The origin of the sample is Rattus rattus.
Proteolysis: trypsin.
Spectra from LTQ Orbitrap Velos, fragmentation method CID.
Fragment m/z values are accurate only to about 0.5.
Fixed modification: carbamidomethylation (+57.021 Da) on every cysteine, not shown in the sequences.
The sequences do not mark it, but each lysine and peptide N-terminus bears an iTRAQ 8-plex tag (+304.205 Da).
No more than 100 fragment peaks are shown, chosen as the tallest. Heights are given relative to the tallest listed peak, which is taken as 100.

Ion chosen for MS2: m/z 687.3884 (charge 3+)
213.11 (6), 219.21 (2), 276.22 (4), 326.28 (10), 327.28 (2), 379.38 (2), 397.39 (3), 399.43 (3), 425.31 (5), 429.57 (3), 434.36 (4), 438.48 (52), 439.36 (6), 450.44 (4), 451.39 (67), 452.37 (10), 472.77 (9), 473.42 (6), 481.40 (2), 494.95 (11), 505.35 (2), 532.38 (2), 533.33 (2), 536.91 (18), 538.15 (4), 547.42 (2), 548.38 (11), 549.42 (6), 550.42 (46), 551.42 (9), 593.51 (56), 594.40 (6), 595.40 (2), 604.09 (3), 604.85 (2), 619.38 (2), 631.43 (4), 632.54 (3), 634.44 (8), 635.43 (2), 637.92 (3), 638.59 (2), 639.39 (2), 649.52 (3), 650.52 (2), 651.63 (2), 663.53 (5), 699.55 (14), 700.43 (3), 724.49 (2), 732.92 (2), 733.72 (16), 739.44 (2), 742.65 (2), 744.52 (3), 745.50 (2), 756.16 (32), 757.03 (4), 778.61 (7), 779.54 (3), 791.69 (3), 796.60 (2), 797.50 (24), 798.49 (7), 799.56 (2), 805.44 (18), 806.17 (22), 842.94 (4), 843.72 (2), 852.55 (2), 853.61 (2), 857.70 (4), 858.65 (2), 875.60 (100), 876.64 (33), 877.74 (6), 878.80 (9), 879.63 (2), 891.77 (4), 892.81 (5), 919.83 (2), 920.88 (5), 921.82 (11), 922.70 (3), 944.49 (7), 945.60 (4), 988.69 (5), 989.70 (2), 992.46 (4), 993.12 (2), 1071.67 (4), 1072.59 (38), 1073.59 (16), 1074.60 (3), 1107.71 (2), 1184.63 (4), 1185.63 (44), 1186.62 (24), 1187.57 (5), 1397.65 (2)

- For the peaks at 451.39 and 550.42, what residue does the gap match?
  The separation is 99.03, consistent with valine (V) at residue mass 99.07.

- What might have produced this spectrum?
  EAEYFQLPDLVK 99%

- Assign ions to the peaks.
  438.48 is y5^2 | 451.39 is y1 | 452.37 is y1+i | 472.77 is b5^2 | 494.95 is y6^2 | 505.35 is b2 | 532.38 is y2-18 | 536.91 is b6^2 | 550.42 is y2 | 551.42 is y2+i | 593.51 is b7^2 | 634.44 is b3 | 635.43 is b3+i | 663.53 is y3 | 699.55 is b9^2 | 756.16 is b10^2 | 797.50 is b4 | 798.49 is b4+i | 875.60 is y5 | 876.64 is y5+i | 944.49 is b5 | 945.60 is b5+i | 988.69 is y6 | 989.70 is y6+i | 1072.59 is b6 | 1073.59 is b6+i | 1185.63 is b7 | 1186.62 is b7+i | 1397.65 is b9

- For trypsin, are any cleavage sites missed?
  Zero.